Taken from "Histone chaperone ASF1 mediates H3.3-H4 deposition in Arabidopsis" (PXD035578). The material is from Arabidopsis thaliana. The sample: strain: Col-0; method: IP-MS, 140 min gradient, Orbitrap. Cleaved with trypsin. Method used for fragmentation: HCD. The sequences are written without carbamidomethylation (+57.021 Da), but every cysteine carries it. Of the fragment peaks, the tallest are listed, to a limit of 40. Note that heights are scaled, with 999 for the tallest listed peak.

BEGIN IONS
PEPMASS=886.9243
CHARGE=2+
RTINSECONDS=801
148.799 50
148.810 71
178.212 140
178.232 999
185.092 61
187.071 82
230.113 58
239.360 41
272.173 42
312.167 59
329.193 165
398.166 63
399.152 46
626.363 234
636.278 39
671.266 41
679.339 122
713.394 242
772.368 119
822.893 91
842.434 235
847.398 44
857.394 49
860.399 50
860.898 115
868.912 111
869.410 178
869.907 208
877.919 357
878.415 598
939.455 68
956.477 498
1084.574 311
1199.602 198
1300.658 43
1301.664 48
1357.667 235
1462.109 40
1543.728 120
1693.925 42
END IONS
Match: QTGEGTDKNESPTVGPR (high, 99%)
Modifications: none
Precursor mass error: +0.2 ppm
Intensity explained: 66%
Bond coverage: 12 of 16
Source protein: WD-40 repeat-containing protein MSI4 (MSI4, O22607)
Protein's organism: Arabidopsis thaliana
Order taken from the database: G3-E4, P12-V14, P16-R17
Explained peaks:
m/z 272.173: y2
m/z 329.193: y3
m/z 626.363: y6
m/z 713.394: y7
m/z 842.434: y8
m/z 956.477: y9
m/z 1084.574: y10
m/z 1199.602: y11
m/z 1300.658: y12
m/z 1357.667: y13
m/z 679.339: y13++
m/z 1543.728: y15
m/z 772.368: y15++
m/z 822.893: y16++
m/z 230.113: b2
m/z 312.167: y3-NH3
m/z 939.455: y9-NH3
m/z 398.166: b4-H2O
m/z 399.152: b4-NH3
m/z 671.266: b7-H2O
m/z 877.919: parent-H2O++
m/z 878.415: parent-NH3++
m/z 185.092: internal-SP
m/z 187.071: internal-GE
m/z 1301.664: y12 isotope